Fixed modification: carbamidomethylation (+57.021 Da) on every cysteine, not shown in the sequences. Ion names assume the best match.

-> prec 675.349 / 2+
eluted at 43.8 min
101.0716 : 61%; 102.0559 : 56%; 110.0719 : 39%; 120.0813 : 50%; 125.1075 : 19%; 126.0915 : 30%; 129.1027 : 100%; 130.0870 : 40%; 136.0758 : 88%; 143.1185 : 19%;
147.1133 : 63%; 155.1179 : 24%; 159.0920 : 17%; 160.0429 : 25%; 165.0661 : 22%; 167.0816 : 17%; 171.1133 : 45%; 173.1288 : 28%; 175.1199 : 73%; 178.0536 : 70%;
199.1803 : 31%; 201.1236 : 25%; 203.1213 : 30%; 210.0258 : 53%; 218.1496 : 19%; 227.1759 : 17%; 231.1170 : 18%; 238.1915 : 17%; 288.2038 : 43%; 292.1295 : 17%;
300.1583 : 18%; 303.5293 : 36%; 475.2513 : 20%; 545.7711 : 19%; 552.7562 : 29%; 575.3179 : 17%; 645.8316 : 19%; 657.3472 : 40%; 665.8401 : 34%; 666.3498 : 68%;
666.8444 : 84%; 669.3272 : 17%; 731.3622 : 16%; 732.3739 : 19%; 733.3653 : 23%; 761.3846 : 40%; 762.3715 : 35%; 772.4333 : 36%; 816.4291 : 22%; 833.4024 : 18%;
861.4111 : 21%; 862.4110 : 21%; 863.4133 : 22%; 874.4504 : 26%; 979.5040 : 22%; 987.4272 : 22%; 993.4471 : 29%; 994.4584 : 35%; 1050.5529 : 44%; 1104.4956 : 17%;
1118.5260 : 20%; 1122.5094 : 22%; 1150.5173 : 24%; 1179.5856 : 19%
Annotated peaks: 147.1133 [y1 +K]; 218.1496 [y2 +A]; 475.2513 [y4 +EQ]; 979.5040 [y8]; 1050.5529 [y9 +A]; 1179.5856 [y10 +E]; 171.1133 [b1 +(+42.01)-K]; 300.1583 [b2 +E]; 762.3715 [b6]; 129.1027 [y1-H2O]; 130.0870 [y1-NH3]; 201.1236 [y2-NH3]; 143.1185 [a1]; 666.3498 [parent-H2O^2]; 666.8444 [parent-NH3^2]; 101.0716 [Q immonium]; 102.0559 [E immonium]; 136.0758 [Y immonium]
Candidates: {"(+42.01)-KEAYDIIEQAK": "85%"}
Mods: acetylation on the N-terminus
Formula: C60H96N14O21
Share of listed intensity explained: 39%
Cleavages seen: 7 of 10
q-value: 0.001
Source protein: ATP synthase subunit b (atpF, A0ABT6TVM2)
Measured neutral mass: 1348.683 Da

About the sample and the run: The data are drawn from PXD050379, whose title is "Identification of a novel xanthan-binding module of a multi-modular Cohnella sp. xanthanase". The origin of the sample is Cohnella sp. A xanthan-degrading Cohnella sp. isolate from spoiled food thickener was grown on LB, glucose mineral medium or xanthan mineral medium. Culture supernatant secretomes (three biological replicates per medium) were compared by label-free proteomics to find xanthan-induced enzymes, leading to the xanthanase CspXan9 and its novel CBM66 xanthan-binding module. The protease here was trypsin. For these measurements the instrument was Q Exactive HF and fragmentation was done by HCD.